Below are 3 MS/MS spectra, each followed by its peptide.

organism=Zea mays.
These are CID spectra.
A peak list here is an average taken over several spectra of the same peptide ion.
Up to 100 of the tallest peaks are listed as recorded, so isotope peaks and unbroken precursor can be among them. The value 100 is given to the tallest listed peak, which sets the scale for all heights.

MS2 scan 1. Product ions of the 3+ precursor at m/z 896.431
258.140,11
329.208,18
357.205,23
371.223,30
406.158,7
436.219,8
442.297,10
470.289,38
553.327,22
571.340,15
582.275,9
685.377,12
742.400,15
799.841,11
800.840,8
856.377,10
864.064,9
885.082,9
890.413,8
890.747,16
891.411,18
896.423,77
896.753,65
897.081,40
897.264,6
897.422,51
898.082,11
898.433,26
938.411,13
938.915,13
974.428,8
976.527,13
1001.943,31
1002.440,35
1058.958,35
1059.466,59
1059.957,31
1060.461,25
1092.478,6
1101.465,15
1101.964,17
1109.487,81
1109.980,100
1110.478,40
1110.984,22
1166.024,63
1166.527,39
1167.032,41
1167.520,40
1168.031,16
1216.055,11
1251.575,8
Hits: {"VSAVLTNGAYLLNVDC[Carbamidomethyl]DHYFNSSK": "very likely"}
Theoretical neutral mass: 2686.2697 Da; Intensity explained: 84%; Bonds covered: 9 of 23; Order not shown by the fragments: V1-A3, A9-Y10, L12-Y19, F20-K24
Peak labels: {"258.140": "b3", "329.208": "a4", "357.205": "b4", "371.223": "int(SAVL)", "442.297": "a5", "470.289": "b5", "553.327": "b6-H2O", "571.340": "b6", "582.275": "y5", "685.377": "b7", "742.400": "b8", "799.841": "y13(2+)", "856.377": "y14(2+)", "890.413": "p-H2O(3+)", "890.747": "p-NH3(3+)", "896.423": "p(3+)", "896.753": "p(3+) iso1", "897.081": "p(3+) iso2", "897.422": "p(3+) iso3", "1001.943": "y17(2+)", "1002.440": "y17(2+) iso1", "1058.958": "y18(2+)", "1059.466": "y18(2+) iso1", "1059.957": "y18(2+) iso2", "1060.461": "y18(2+) iso3", "1109.487": "y19(2+)", "1109.980": "y19(2+) iso1", "1110.478": "y19(2+) iso2", "1110.984": "y19(2+) iso3", "1166.024": "y20(2+)", "1166.527": "y20(2+) iso1", "1167.032": "y20(2+) iso2", "1167.520": "y20(2+) iso3"}

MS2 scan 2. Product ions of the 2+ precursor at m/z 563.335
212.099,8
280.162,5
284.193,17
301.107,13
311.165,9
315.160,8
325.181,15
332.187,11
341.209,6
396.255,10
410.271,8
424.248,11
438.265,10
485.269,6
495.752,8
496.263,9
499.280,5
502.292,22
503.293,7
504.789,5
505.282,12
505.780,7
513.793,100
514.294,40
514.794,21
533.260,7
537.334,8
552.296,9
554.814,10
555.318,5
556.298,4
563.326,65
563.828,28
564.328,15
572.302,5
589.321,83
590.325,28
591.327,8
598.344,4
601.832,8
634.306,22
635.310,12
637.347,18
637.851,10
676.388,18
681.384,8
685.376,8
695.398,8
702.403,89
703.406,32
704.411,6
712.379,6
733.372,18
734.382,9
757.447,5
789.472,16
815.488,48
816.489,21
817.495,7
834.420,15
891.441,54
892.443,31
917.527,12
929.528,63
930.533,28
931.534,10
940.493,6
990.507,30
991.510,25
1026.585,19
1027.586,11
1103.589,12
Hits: {"VPNLLSGLQGK": "near certain"}
Theoretical neutral mass: 1124.6554 Da; Intensity explained: 68%; Bonds covered: 8 of 10; Order not shown by the fragments: Q9-K11
Peak labels: {"212.099": "int(PN)", "311.165": "b3", "315.160": "y3-NH3", "325.181": "int(PNL)", "332.187": "y3", "341.209": "int(NLL)", "396.255": "a4", "424.248": "b4", "438.265": "int(PNLL)", "485.269": "y5-NH3", "502.292": "y5", "503.293": "y5 iso1", "504.789": "y10-H2O(2+)", "505.282": "y10-NH3(2+)", "505.780": "y10-NH3(2+) iso1", "513.793": "y10(2+)", "514.294": "y10(2+) iso1", "514.794": "y10(2+) iso2", "537.334": "b5", "554.814": "p-NH3(2+)", "555.318": "p-NH3(2+) iso1", "563.326": "p(2+)", "563.828": "p(2+) iso1", "564.328": "p(2+) iso2", "589.321": "y6", "590.325": "y6 iso1", "591.327": "y6 iso2", "681.384": "b7", "685.376": "y7-NH3", "702.403": "y7", "703.406": "y7 iso1", "704.411": "y7 iso2", "815.488": "y8", "816.489": "y8 iso1", "817.495": "y8 iso2", "929.528": "y9", "930.533": "y9 iso1", "931.534": "y9 iso2", "1026.585": "y10", "1027.586": "y10 iso1"}

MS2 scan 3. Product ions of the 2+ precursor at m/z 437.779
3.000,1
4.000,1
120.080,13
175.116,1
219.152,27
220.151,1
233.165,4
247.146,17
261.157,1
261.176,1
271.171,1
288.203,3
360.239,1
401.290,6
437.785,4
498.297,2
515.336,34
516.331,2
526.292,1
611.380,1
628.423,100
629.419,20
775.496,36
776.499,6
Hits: {"VFLNILR": "near certain"}
Theoretical neutral mass: 873.5436 Da; Intensity explained: 97%; Bonds covered: 6 of 6; Order not shown by the fragments: none
Peak labels: {"120.080": "imm F", "175.116": "y1", "219.152": "a2", "220.151": "a2 iso1", "247.146": "b2", "271.171": "y2-NH3", "288.203": "y2", "360.239": "b3", "401.290": "y3", "437.785": "p(2+)", "498.297": "y4-NH3", "515.336": "y4", "516.331": "y4 iso1", "611.380": "y5-NH3", "628.423": "y5", "629.419": "y5 iso1", "775.496": "y6", "776.499": "y6 iso1"}